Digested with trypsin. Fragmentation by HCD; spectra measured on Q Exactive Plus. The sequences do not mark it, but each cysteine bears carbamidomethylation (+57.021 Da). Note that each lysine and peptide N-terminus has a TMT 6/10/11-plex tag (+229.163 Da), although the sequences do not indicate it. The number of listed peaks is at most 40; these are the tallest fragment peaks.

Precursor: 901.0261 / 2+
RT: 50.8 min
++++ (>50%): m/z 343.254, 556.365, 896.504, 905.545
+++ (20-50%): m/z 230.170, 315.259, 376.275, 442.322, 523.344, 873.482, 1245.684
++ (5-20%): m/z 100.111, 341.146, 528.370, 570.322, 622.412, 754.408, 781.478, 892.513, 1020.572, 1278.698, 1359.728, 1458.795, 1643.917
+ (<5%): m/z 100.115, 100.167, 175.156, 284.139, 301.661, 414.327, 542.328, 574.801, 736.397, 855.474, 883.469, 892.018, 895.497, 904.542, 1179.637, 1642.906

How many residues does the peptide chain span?
Peptide length = 11 residues.

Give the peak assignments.
376.275 = y1 | 523.344 = y2 | 622.412 = y3 | 905.545 = y5 | 1020.572 = y6 | 1245.684 = y8 | 1359.728 = y9 | 1458.795 = y10 | 343.254 = b1 | 442.322 = b2 | 556.365 = b3 | 781.478 = b5 | 896.504 = b6 | 1179.637 = b8 | 1278.698 = b9 | 315.259 = a1 | 414.327 = a2 | 528.370 = a3 | 892.018 = p-H2O++ | 892.513 = p-NH3++ | 284.139 = PW internal | 341.146 = PQD internal | 230.170 = whole tag

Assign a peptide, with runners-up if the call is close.
IVNPQDPWVFK, very strong, 99%

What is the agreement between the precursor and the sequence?
Computed m/z 901.0243, giving +2.0 ppm error.

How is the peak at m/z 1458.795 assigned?
Peak at m/z 1458.795, assigned y10: the last 10 residues (VNPQDPWVFK), charge 1+.

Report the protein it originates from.
ABC transporter substrate-binding protein (E8L03_09810, A0ABX6NF42), residues 134 to 144; it is shared, with other genes numbering 1.